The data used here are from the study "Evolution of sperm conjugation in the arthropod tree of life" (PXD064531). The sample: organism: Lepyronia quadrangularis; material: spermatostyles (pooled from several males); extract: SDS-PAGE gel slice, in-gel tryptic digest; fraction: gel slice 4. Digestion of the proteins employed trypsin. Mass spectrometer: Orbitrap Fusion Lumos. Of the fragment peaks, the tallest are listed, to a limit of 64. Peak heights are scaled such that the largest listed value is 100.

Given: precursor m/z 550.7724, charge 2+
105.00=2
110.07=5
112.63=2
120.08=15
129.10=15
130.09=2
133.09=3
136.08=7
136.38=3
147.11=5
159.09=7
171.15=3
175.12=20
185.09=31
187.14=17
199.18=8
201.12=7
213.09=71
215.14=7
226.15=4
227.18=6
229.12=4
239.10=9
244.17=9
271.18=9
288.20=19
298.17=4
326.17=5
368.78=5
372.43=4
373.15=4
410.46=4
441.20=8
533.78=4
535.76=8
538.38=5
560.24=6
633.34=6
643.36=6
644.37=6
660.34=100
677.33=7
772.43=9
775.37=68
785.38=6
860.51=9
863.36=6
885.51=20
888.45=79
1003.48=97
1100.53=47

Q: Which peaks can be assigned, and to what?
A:
y1	175.12
y2	288.20
y5	660.34
y6	775.37
y7	888.45
y8	1003.48
b2	213.09
b3	326.17
b4	441.20
y2-NH3	271.18
a2	185.09
a3	298.17
prec	1100.53
internal-DI-CO	201.12
internal-DI	229.12
internal-GWE	373.15
W immonium	159.09

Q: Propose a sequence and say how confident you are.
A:
1) PDIDGWEIR, probability 0.99

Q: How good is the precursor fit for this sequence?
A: Computed m/z 550.7722, giving +0.4 ppm error.

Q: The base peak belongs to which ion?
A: m/z 660.34, ion y5, the last 5 residues (GWEIR), charge 1+.